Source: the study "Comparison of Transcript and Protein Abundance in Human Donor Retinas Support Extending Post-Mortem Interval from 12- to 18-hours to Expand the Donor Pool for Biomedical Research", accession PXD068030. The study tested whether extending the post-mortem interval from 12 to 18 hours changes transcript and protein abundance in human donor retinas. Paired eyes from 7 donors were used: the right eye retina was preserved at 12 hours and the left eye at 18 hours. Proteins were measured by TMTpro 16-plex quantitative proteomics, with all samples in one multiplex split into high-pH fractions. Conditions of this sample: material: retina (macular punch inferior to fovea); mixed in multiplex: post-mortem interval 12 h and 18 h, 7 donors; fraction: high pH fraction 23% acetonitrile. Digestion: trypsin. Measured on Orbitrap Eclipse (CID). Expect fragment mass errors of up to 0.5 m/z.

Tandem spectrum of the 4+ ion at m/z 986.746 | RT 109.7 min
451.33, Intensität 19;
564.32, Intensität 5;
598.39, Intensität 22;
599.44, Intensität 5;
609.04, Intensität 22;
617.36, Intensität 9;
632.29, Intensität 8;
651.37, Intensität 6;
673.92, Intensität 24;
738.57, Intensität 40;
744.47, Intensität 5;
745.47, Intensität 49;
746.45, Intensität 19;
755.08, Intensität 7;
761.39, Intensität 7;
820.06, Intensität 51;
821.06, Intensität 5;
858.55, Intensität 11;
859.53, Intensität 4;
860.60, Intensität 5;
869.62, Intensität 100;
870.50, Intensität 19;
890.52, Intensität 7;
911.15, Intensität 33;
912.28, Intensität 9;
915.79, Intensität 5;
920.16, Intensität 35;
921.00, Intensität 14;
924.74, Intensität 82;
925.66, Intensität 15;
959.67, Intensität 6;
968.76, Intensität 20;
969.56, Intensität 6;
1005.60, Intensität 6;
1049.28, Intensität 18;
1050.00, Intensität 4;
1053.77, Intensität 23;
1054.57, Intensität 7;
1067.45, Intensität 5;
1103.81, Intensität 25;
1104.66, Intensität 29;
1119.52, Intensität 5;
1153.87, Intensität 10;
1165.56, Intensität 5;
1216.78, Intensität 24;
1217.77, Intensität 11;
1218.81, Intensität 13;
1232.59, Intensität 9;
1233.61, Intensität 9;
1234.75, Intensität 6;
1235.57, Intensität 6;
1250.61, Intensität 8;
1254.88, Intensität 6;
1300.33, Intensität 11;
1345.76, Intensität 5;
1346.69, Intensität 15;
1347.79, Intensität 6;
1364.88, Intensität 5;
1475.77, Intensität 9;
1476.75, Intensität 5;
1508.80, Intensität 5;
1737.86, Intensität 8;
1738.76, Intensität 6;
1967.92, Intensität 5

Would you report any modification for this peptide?
Yes. On the peptide: a TMTpro tag on the N-terminus and a TMTpro tag on K29.

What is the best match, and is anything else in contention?
- [TMTpro]-GSDSPAADVEIEYVTEEPEIYEPNFIFFK[TMTpro] | very strong, 99%

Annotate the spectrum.
y1 at 451.33; b3 at 564.32; y2 at 598.39; y2 iso1 at 599.44; y7^2 at 609.04; b10^2 at 617.36; b4 at 651.37; b12^2 at 738.57; y3 at 745.47; y3 iso1 at 746.45; y9^2 at 755.08; b13^2 at 820.06; y4 at 858.55; y4 iso1 at 859.53; b14-H2O^2 at 860.60; b14^2 at 869.62; b7 at 890.52; b15-H2O^2 at 911.15; b15^2 at 920.16; y12^2 at 924.74; b17^2 at 1049.28; y14^2 at 1053.77; y6 at 1119.52; y16^2 at 1153.87; y7 at 1216.78; y7 iso1 at 1217.77; b20^2 at 1218.81; b10 at 1233.61; b10 iso1 at 1234.75; b21^2 at 1300.33; y8 at 1345.76; b11 at 1346.69; b11 iso1 at 1347.79; b22^2 at 1364.88; b12 at 1475.77; b12 iso1 at 1476.75; y9 at 1508.80; b14 at 1737.86; b14 iso1 at 1738.76; b16 at 1967.92

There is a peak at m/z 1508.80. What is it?
m/z 1508.80: y9, the last 9 residues (YEPNFIFFK), charge 1+.

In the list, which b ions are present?
b3, b4, b7, b10, b11, b12, b13, b14, b15, b16, b17, b20, b21 and b22.

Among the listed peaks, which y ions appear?
y1, y2, y3, y4, y6, y7, y8, y9, y12, y14 and y16.

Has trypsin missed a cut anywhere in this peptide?
Zero missed sites.